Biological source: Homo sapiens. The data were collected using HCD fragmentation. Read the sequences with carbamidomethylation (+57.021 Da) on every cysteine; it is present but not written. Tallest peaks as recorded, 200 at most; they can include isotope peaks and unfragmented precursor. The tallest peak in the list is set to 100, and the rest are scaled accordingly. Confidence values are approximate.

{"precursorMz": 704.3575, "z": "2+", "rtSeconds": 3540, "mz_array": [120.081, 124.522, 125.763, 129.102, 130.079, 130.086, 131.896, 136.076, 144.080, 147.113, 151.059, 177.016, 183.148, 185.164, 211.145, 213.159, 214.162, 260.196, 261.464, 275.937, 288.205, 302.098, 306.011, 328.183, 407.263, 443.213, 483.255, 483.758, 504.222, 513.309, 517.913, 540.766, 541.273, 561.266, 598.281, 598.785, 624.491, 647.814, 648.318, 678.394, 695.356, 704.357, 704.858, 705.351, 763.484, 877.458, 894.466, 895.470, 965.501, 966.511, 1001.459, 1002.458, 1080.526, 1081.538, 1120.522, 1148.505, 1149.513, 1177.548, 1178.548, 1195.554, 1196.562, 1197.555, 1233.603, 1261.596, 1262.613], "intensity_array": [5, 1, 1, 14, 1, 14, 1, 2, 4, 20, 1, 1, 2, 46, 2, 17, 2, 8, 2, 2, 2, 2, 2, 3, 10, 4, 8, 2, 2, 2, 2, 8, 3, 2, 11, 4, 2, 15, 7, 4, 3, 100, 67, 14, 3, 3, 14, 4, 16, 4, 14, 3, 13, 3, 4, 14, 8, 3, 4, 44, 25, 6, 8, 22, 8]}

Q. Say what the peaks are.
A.
147.11,y(1) +K
260.20,y(2) +L
407.26,y(3) +F
678.39,y(5) +RD
894.47,y(7) +SE
965.50,y(8) +A
483.26,y(8)²⁺
1080.53,y(9) +D
540.77,y(9)²⁺
1195.55,y(10) +D
598.28,y(10)²⁺
647.81,y(11)²⁺ +V
213.16,b(2) +LV
328.18,b(3) +D
443.21,b(4) +D
1001.46,b(9)
1148.51,b(10) +F
1261.60,b(11) +L
129.10,y(1)-H2O
130.09,y(1)-NH3
1177.55,y(10)-H2O
185.16,a(2)
1120.52,a(10)
1233.60,a(11)
695.36,parent-H2O²⁺
704.36,parent²⁺
302.10,int(DDA)
120.08,immonium F
214.16,b(2) isotope
483.76,y(8)²⁺ isotope
541.27,y(9)²⁺ isotope
598.79,y(10)²⁺ isotope
648.32,y(11)²⁺ isotope
704.86,parent²⁺ isotope
895.47,y(7) isotope
966.51,y(8) isotope
1002.46,b(9) isotope
1081.54,y(9) isotope
1149.51,b(10) isotope
1178.55,y(10)-H2O isotope
1196.56,y(10) isotope
1197.56,y(10) 2nd isotope

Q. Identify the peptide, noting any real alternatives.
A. LVDDASERDFLK
Probability: 0.99
Could also be: -

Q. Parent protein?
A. Polypeptide N-acetylgalactosaminyltransferase 1 (GALNT1, Q10472), residues 153 to 164 (not unique: other genes encoding it, 1).